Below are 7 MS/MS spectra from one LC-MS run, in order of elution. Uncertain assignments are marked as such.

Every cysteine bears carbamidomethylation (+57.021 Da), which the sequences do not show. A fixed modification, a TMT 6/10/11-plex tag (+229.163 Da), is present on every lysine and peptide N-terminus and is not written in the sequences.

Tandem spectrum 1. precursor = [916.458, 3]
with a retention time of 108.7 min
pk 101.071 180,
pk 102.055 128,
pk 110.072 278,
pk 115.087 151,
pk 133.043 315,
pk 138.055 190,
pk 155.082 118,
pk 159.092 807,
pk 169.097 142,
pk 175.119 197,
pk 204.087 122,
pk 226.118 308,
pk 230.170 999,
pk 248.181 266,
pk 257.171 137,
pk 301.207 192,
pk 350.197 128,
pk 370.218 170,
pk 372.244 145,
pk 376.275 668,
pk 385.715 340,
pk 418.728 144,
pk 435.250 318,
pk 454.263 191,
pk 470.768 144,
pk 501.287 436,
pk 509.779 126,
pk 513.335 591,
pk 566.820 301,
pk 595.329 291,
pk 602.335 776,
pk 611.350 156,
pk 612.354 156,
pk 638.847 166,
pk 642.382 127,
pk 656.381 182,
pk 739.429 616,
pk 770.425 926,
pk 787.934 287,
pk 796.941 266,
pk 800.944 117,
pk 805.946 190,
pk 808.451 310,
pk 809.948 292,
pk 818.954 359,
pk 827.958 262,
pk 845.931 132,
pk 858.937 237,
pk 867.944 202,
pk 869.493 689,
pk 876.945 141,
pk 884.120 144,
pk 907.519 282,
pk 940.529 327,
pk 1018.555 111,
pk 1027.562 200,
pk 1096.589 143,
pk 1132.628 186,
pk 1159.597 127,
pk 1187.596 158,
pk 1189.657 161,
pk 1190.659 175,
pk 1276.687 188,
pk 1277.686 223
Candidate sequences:
- AAETPAVASCWSGPQVS[+79.9663]PEHK [firm, 99%]
Modifications: phosphorylation on S17
Calculated monoisotopic mass: 2746.3192 Da
Protein's organism: Mus musculus
Ions assigned: imm Q 101.071; imm E 102.055; imm H 110.072; imm C(cam) 133.043; internal-GP 155.082; imm W 159.092; internal-PA 169.097; internal-PQ 226.118; tag ion 230.170; y(2)++ 257.171; b(1) 301.207; y(4)++ 370.218; b(2) 372.244; y(1) 376.275; y(6)-H3PO4++ 454.263; b(3) 501.287; y(2) 513.335; y(8)-H3PO4++ 566.820; y(9)-H3PO4++ 595.329; b(4) 602.335; y(10)-H3PO4++ 638.847; y(3) 642.382; y(4) 739.429; b(6) 770.425; y(5)-H3PO4 808.451; b(7) 869.493; y(6)-H3PO4 907.519; b(8) 940.529; b(9) 1027.562; y(8)-H3PO4 1132.628; a(10) 1159.597; b(10) 1187.596; y(9)-H3PO4 1189.657; y(9)-H3PO4 13C 1190.659; y(10)-H3PO4 1276.687; y(10)-H3PO4 13C 1277.686

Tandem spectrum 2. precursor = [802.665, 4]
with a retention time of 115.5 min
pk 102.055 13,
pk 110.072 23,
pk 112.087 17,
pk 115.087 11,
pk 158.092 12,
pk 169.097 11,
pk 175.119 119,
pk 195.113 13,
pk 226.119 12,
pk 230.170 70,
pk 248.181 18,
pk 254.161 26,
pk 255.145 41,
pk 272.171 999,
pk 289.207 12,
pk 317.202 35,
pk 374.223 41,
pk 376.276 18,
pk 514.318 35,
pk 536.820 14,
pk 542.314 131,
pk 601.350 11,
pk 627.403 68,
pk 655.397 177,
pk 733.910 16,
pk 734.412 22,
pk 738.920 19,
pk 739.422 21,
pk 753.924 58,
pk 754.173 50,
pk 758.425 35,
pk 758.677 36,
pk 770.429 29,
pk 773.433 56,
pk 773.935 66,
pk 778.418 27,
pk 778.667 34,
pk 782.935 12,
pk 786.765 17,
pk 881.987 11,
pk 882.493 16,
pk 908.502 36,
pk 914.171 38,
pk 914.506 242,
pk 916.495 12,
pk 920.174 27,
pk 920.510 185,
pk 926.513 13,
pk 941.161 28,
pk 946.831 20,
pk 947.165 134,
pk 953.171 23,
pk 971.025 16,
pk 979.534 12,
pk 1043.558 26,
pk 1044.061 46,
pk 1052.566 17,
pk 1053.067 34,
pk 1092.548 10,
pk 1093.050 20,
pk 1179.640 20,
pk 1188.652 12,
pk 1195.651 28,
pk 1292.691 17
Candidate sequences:
- SGPALPPEGTLARS[+79.9663]PS[+79.9663]IDSIQKDPR [fair, 65%]
- SGPALPPEGTLARS[+79.9663]PSIDS[+79.9663]IQKDPR [speculative, 25%]
- other [speculative, 10%]
Protein's organism: Mus musculus
Ions assigned, assuming the first: imm E 102.055; imm R-NH3 112.087; y(1)-NH3 158.092; internal-PA 169.097; y(1) 175.119; internal-PP 195.113; internal-GPA 226.119; tag ion 230.170; y(2)-H2O 254.161; y(2)-NH3 255.145; y(2) 272.171; a(1) 289.207; b(1) 317.202; b(2) 374.223; a(4) 514.318; y(7)++ 536.820; b(4) 542.314; internal-QKD 601.350; a(5) 627.403; b(5) 655.397; y(11)-H3PO4++ 733.910; y(11)-H3PO4++ 13C 734.412; b(13)++ 738.920; b(13)++ 13C 739.422; b(14)-H3PO4++ 773.433; b(14)-H3PO4++ 13C 773.935

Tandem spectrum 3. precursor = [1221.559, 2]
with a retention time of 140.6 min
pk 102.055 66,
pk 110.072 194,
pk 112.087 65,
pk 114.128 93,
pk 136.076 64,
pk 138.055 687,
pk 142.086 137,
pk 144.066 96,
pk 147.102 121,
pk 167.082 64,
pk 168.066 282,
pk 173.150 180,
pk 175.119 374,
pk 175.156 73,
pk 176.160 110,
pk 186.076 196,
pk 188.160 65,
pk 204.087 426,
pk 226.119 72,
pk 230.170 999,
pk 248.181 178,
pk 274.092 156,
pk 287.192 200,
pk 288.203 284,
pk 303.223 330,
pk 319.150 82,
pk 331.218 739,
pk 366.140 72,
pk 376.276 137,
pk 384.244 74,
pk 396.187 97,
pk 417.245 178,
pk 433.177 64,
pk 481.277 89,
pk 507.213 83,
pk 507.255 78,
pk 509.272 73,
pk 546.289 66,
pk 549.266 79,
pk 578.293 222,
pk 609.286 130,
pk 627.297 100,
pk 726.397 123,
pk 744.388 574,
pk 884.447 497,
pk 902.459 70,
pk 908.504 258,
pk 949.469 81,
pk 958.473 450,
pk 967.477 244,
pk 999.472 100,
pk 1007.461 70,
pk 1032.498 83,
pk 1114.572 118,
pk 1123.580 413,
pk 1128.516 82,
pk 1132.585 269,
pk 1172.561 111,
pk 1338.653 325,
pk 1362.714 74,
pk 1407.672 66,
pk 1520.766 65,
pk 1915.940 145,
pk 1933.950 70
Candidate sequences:
- TPPSNLS[+79.9663]PIEDAS[+79.9663]PTEELR [firm, 98%]
Modifications: phosphorylation on S7 and phosphorylation on S13
Calculated monoisotopic mass: 2441.0967 Da
Ions assigned: imm E 102.055; imm R-NH3 112.087; y(1) 175.119; tag ion 230.170; y(2) 288.203; a(1) 303.223; b(1) 331.218; internal-PPSN 396.187; y(3) 417.245; internal-PPSNL 509.272; y(4) 546.289; b(5) 726.397; y(6) 744.388; y(8)-H3PO4 884.447; b(7)-H3PO4 908.504; y(9)-H3PO4 999.472; y(18)-H3PO4++ 1007.461; y(10)-H3PO4 1128.516; p-H3PO4++ 1172.561; y(12)-H3PO4 1338.653; b(11)-H3PO4 1362.714

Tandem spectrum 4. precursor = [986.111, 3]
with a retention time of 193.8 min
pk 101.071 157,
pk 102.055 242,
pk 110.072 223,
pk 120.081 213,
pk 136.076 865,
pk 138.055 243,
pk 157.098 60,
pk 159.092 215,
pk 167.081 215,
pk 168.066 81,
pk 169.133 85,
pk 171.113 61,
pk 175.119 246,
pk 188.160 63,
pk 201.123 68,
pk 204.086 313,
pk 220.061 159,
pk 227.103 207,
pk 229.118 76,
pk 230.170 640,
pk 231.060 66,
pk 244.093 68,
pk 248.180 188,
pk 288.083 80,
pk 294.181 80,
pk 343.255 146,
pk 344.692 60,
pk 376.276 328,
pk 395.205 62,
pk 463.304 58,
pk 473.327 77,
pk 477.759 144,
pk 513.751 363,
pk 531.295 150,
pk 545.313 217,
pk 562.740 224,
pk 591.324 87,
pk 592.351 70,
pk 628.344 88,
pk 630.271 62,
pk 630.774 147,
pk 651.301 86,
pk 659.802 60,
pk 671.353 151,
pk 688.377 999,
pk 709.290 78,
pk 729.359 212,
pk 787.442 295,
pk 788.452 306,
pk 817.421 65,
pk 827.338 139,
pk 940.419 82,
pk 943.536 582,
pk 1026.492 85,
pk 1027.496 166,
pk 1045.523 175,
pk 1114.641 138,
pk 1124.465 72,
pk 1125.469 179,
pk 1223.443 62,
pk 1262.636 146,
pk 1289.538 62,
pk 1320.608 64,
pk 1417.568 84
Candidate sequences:
- ISDS[+79.9663]DIS[+79.9663]DYEVDDGIGVVPPVGYR [good, 85%]
- other [speculative, 15%]
Modifications: phosphorylation on S4 and phosphorylation on S7
Calculated monoisotopic mass: 2955.3031 Da
Protein's organism: Mus musculus
Ions assigned: imm E 102.055; imm Y 136.076; y(1) 175.119; tag ion 230.170; internal-DDG 288.083; internal-VPP 294.181; b(1) 343.255; y(6)++ 344.692; y(3) 395.205; b(3) 545.313; y(5) 591.324; y(6)-NH3 671.353; y(6) 688.377; b(5)-H3PO4 729.359; y(7) 787.442; b(5) 827.338; b(6) 940.419; y(9) 943.536; b(8)-H3PO4 1124.465

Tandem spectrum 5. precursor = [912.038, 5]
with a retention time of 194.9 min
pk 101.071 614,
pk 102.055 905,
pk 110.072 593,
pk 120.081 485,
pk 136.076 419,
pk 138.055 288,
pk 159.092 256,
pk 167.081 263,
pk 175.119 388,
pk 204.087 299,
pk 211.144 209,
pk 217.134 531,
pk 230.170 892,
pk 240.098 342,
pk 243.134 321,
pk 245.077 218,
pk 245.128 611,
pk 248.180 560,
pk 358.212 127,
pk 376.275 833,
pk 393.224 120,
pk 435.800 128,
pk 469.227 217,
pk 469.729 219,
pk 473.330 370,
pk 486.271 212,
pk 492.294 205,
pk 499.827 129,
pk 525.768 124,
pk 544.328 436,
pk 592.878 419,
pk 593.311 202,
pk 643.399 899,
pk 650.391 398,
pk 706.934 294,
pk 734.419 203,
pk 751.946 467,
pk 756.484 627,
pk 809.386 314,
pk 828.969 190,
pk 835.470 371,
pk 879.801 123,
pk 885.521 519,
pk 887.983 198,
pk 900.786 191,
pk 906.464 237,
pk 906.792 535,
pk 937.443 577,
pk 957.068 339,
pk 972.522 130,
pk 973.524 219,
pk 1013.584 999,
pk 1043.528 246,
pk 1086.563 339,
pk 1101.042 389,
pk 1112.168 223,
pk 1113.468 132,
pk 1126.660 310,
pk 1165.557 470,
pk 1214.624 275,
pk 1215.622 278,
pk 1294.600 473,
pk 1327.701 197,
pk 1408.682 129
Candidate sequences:
- LGGSVLEQIPFLQNCEDEDS[+79.9663]DEDDELDSVQHKK [good, 90%]
Modifications: phosphorylation on S20
Calculated monoisotopic mass: 4555.1558 Da
Protein's organism: Mus musculus
Ions assigned: imm Q 101.071; imm E 102.055; imm H 110.072; imm F 120.081; tag ion 230.170; internal-IPF 358.212; y(1) 376.275; y(3)++ 435.800; internal-QIPF 486.271; y(4)++ 499.827; b(4) 544.328; y(6)++ 592.878; b(5) 643.399; y(7)++ 650.391; y(8)++ 706.934; b(6) 756.484; y(10)++ 828.969; b(7) 885.521; b(8) 1013.584; b(9) 1126.660

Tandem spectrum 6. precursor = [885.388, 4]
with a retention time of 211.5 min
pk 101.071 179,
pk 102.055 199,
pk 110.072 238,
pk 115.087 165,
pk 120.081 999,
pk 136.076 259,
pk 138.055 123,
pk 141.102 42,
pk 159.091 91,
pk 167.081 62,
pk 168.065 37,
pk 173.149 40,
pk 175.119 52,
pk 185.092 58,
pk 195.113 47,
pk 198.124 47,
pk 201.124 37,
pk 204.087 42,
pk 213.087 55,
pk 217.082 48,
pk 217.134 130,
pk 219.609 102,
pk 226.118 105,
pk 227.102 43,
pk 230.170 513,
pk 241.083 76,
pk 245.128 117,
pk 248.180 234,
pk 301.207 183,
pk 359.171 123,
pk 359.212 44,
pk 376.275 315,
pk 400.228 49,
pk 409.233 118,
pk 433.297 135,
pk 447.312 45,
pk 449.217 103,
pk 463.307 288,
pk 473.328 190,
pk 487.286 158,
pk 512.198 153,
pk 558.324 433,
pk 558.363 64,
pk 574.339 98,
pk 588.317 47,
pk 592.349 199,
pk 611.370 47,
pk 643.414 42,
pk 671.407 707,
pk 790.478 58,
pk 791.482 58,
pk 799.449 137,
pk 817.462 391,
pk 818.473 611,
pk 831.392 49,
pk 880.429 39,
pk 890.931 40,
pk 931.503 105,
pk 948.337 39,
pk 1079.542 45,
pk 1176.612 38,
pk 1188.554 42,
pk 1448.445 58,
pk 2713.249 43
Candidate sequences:
- AWALFPPS[+79.9663]DDYDDTDDDDPFNPQESK [tentative, 45%]
- AWALFPPSDDY[+79.9663]DDTDDDDPFNPQESK [speculative, 30%]
- AWALFPPSDDYDDT[+79.9663]DDDDPFNPQESK [speculative, 15%]
Protein's organism: Mus musculus
Ions assigned, assuming the first: imm Q 101.071; imm E 102.055; imm F 120.081; imm Y 136.076; imm W 159.091; internal-DP-CO 185.092; internal-PP 195.113; internal-PQ-CO 198.124; internal-DP 213.087; internal-DT 217.082; internal-FP-CO 217.134; internal-PQ 226.118; tag ion 230.170; internal-FP 245.128; b(1) 301.207; internal-PFN 359.171; y(1) 376.275; y(5)-H2O++ 400.228; y(5)++ 409.233; y(2) 463.307; b(2) 487.286; b(3) 558.324; y(3)-H2O 574.339; y(8)++ 588.317; y(3) 592.349; a(4) 643.414; b(4) 671.407; a(5) 790.478; a(5) 13C 791.482; y(5)-H2O 799.449; y(5) 817.462; b(5) 818.473; y(6) 931.503

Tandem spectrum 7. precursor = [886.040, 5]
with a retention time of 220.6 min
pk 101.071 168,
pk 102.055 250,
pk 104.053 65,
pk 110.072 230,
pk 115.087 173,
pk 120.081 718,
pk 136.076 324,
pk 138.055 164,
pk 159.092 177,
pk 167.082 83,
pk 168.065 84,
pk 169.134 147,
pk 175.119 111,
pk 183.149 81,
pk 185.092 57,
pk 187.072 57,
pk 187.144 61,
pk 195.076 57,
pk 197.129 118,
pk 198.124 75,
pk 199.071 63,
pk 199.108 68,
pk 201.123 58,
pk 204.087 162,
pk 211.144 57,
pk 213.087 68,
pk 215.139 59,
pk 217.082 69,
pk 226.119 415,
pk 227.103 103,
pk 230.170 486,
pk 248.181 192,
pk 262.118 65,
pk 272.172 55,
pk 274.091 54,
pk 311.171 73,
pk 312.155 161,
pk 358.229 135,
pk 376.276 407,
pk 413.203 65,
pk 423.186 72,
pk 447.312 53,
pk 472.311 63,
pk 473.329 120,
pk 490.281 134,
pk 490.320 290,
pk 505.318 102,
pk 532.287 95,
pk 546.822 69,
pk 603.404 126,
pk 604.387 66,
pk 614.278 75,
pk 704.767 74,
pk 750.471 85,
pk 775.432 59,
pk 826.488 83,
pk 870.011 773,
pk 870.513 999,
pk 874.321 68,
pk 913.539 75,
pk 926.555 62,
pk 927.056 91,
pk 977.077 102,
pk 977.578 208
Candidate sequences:
- QS[+79.9663]SM[+15.9949]DSEGNFNPQPVDTSNITIPEKLEYFINK [tentative, 40%]
- QSS[+79.9663]M[+15.9949]DSEGNFNPQPVDTSNITIPEKLEYFINK [speculative, 30%]
- QSSM[+15.9949]DS[+79.9663]EGNFNPQPVDTSNITIPEKLEYFINK [speculative, 15%]
Protein's organism: Mus musculus
Ions assigned, assuming the first: imm Q 101.071; imm E 102.055; imm M 104.053; imm F 120.081; imm Y 136.076; tag ion 230.170; internal-PVD 312.155; b(1) 358.229; y(1) 376.276; internal-PVDT 413.203; y(2)-H2O 472.311; y(2) 490.320; y(3) 603.404; internal-PVDTSN 614.278; y(4) 750.471; internal-PEKLE 826.488; y(10)++ 870.011; y(10)++ 13C 870.513; b(5) 874.321; y(5) 913.539; y(11)++ 926.555; y(11)++ 13C 927.056; y(12)++ 977.077; y(12)++ 13C 977.578

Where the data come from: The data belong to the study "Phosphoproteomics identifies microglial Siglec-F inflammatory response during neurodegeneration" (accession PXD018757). organism=Mus musculus. Sample details: method: TMT labelled, phosphopeptide enrichment, LC-MS/MS. Enzyme: trypsin. Precursor fragmentation: HCD.